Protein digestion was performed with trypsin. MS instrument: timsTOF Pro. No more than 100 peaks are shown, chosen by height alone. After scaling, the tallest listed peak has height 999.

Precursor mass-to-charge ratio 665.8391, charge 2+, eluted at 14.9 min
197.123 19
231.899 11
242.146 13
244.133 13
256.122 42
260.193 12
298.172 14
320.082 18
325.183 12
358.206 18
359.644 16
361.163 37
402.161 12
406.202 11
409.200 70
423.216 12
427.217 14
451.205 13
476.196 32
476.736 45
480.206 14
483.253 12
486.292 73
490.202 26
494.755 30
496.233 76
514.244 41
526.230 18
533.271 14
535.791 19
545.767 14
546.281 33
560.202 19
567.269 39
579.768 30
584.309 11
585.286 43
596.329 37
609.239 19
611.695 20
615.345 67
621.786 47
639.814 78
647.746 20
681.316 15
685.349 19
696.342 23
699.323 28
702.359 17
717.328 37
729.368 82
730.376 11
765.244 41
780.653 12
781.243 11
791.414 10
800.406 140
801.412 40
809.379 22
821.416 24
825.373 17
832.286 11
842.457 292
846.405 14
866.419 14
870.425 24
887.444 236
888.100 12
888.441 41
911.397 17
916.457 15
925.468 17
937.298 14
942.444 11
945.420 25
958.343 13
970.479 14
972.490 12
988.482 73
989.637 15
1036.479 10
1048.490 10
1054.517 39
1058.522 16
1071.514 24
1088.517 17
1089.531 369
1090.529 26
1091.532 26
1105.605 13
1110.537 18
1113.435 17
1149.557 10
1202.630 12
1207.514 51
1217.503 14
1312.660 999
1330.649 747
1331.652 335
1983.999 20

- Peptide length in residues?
  12 amino acid residues.

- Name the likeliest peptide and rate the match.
  QITTSADQPELK (0.99)

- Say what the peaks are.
  260.193 = y2; 486.292 = y4; 729.368 = y6; 800.406 = y7; 887.444 = y8; 988.482 = y9; 494.755 = y9++; 1089.531 = y10; 1202.630 = y11; 242.146 = b2; 717.328 = b7; 942.444 = b9; 1071.514 = b10; 596.329 = y5-H2O; 870.425 = y8-NH3; 970.479 = y9-H2O; 325.183 = b3-H2O; 427.217 = b4-NH3; 514.244 = b5-NH3; 584.309 = b6-H2O; 585.286 = b6-NH3; 699.323 = b7-H2O; 402.161 = int. SADQ; 730.376 = y6 iso1; 801.412 = y7 iso1; 888.441 = y8 iso1; 1090.529 = y10 iso1; 1091.532 = y10 iso2